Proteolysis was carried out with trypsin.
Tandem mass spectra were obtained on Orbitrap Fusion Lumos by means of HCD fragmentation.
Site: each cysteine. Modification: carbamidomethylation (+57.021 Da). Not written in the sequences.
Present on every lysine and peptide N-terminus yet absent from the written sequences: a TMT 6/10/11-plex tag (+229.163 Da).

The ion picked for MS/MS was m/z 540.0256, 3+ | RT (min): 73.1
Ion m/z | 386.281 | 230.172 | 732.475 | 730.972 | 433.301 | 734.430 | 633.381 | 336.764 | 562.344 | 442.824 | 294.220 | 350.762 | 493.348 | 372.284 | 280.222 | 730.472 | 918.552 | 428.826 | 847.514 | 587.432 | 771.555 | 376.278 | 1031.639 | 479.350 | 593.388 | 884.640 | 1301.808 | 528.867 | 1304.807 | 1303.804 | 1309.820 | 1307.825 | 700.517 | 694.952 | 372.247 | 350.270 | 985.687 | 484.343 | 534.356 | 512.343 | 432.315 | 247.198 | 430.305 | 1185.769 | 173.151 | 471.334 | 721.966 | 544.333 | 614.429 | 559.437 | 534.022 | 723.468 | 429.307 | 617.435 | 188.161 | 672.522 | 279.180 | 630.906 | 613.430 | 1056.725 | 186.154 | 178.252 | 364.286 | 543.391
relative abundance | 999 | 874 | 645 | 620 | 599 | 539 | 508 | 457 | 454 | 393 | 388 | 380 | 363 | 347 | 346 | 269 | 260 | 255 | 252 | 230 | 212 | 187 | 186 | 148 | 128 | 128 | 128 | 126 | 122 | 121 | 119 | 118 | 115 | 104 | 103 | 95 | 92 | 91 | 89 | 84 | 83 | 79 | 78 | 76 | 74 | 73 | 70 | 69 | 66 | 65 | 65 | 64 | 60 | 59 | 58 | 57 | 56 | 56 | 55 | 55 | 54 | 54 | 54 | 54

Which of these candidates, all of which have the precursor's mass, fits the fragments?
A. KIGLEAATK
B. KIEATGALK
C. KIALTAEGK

The answer is C, KIALTAEGK. Matches among the b and y ions: 7 for A, 7 for B and 22 for C.

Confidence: high
Identified fragments:
376.28	y1+
433.30	y2+
562.34	y3+
633.38	y4+
734.43	y5+
847.51	y6+
918.55	y7+
1031.64	y8+
587.43	b1+
294.22	b1++
700.52	b2+
350.76	b2++
771.56	b3+
386.28	b3++
884.64	b4+
442.82	b4++
985.69	b5+
493.35	b5++
1056.73	b6+
528.87	b6++
1185.77	b7+
593.39	b7++
544.33	y3-H2O+
484.34	b5-H2O++
559.44	a1+
672.52	a2+
534.02	p-H2O+++
230.17	tag ion
534.36	p-H2O+++ M+1